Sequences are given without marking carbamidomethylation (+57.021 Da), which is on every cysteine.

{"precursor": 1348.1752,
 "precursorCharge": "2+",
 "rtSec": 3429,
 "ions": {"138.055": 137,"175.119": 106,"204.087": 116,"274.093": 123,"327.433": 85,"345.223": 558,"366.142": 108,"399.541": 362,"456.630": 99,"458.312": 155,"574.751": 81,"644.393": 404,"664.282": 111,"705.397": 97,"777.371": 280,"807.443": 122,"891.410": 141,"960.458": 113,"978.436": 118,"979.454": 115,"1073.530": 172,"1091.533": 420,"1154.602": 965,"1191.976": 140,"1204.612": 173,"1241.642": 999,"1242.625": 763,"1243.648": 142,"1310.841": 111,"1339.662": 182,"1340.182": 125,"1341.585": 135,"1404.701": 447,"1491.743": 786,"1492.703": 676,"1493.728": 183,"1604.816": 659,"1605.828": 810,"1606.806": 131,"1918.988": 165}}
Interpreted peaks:
  175.119 y1
  345.223 y3
  458.312 y4
  644.393 y5
  664.282 b5
  777.371 b6
  807.443 y6
  891.410 b7
  978.436 b8
  1073.530 b9-18
  1091.533 b9
  1154.602 y9
  1204.612 b10
  1241.642 y10
  1339.662 precursor-17^2
  1404.701 y11
  1491.743 y12
  1604.816 y13
  1605.828 y13 13C
  1918.988 y16
Suggested sequence: EEIEYLNSILSYSPSYYWIGIR, probability 99%
Molecular formula: C127H183N27O38
Calculated monoisotopic mass: 2694.3217 Da
Mass error: +5.2 ppm
Backbone bonds with an ion: 14 of 21
Species: Homo sapiens
Observed mass: 2694.336 Da

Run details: Species: Homo sapiens. The proteins were cleaved with trypsin. Fragmented using HCD.